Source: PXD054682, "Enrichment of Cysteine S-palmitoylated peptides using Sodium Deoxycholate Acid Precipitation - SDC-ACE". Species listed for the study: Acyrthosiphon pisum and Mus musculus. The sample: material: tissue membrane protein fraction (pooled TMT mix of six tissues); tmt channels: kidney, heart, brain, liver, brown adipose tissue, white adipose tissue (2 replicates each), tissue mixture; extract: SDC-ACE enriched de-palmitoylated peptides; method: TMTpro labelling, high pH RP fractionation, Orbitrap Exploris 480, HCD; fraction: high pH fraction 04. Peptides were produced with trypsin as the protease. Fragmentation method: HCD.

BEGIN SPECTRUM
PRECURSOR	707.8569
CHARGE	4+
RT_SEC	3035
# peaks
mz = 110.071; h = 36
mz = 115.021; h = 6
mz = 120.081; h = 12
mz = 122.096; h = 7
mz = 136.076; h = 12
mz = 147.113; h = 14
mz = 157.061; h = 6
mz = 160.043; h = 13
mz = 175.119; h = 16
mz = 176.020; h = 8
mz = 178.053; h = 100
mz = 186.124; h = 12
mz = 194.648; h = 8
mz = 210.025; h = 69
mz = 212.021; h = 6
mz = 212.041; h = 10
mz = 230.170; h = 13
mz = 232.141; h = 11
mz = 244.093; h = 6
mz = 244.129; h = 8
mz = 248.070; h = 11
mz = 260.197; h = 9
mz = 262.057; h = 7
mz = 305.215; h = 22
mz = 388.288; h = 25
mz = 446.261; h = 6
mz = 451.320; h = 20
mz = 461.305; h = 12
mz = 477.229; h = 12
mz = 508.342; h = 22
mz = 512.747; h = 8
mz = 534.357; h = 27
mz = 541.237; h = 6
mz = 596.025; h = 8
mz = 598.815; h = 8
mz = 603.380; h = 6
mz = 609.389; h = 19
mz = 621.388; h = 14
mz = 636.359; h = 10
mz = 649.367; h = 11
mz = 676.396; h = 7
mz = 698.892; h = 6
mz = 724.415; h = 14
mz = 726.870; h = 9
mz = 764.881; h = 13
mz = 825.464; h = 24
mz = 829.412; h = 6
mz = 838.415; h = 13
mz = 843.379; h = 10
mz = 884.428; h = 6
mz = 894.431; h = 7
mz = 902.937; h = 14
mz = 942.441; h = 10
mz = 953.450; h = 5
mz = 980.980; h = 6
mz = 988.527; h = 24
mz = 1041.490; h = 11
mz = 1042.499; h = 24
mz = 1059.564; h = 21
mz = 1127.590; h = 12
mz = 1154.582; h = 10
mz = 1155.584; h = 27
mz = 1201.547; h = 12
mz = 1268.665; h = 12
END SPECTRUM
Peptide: TK(tmtpro)SC(cam)SGVEFSTSGHAYTDTGK(tmtpro)
Confidence in the match: 99%
PTMs: a TMTpro tag on K2, carbamidomethylation on C4 and a TMTpro tag on K21; Theoretical neutral mass: 2827.3944 Da; Precursor mass error: +1.5 ppm; Share of listed intensity explained: 37%; Bond coverage: 14 of 20; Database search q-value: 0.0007; Neutral mass: 2827.398 Da
Ion assignments: 451.320 [y1], 508.342 [y2], 609.389 [y3], 724.415 [y4], 825.464 [y5], 988.527 [y6], 1059.564 [y7], 598.815 [y8++], 764.881 [y12++], 838.415 [y13++], 902.937 [y14++], 980.980 [y16++], 534.357 [b2], 621.388 [b3], 829.412 [y13-H2O++], 894.431 [y14-NH3++], 603.380 [b3-H2O], 244.129 [internal-SGV], 110.071 [H immonium], 120.081 [F immonium], 136.076 [Y immonium], 305.215 [cleaved tag]